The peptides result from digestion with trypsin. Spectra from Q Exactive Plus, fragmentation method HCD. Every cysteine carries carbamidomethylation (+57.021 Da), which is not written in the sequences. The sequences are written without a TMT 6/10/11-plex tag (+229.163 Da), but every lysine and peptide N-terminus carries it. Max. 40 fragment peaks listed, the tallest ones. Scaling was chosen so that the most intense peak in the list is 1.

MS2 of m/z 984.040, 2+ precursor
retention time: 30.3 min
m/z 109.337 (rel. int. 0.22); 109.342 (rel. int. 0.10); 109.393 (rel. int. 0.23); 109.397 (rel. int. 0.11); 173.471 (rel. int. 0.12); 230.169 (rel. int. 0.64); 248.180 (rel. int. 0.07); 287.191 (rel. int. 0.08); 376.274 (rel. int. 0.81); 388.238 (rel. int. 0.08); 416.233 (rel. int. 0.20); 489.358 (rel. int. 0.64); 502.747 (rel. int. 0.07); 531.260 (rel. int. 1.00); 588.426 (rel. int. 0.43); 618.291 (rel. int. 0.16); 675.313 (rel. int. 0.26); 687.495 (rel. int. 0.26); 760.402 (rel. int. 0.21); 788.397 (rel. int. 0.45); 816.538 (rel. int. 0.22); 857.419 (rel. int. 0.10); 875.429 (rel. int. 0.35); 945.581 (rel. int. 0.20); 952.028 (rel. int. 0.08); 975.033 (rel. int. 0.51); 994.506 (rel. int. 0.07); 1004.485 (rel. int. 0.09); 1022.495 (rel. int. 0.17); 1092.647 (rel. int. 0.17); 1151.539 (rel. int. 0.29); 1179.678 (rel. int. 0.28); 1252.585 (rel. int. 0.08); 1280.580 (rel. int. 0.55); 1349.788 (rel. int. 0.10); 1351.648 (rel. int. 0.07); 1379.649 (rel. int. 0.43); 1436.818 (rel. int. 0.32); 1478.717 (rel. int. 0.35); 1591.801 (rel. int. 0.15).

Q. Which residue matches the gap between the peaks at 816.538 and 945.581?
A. A residue mass of 129.043, that of glutamate (E), matches the observed gap of 129.043.

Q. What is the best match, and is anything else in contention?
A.
- GEDSGLSFEEVVLK: secure, 99%

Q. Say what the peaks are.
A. cleaved tag at 230.169 | b1+ at 287.191 | y1+ at 376.274 | a2+ at 388.238 | b2+ at 416.233 | y2+ at 489.358 | b3+ at 531.260 | y3+ at 588.426 | b4+ at 618.291 | b5+ at 675.313 | y4+ at 687.495 | a6+ at 760.402 | b6+ at 788.397 | y5+ at 816.538 | b7-H2O+ at 857.419 | b7+ at 875.429 | y6+ at 945.581 | p-H2O++ at 975.033 | a8+ at 994.506 | b8-H2O+ at 1004.485 | b8+ at 1022.495 | y7+ at 1092.647 | b9+ at 1151.539 | y8+ at 1179.678 | a10+ at 1252.585 | b10+ at 1280.580 | y10+ at 1349.788 | a11+ at 1351.648 | b11+ at 1379.649 | y11+ at 1436.818 | b12+ at 1478.717 | b13+ at 1591.801

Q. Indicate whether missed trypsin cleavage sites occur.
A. The peptide contains none.

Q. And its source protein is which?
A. Threonine synthase (CTHT_0002020, G0RZ80, Chaetomium thermophilum), residues 28 to 41.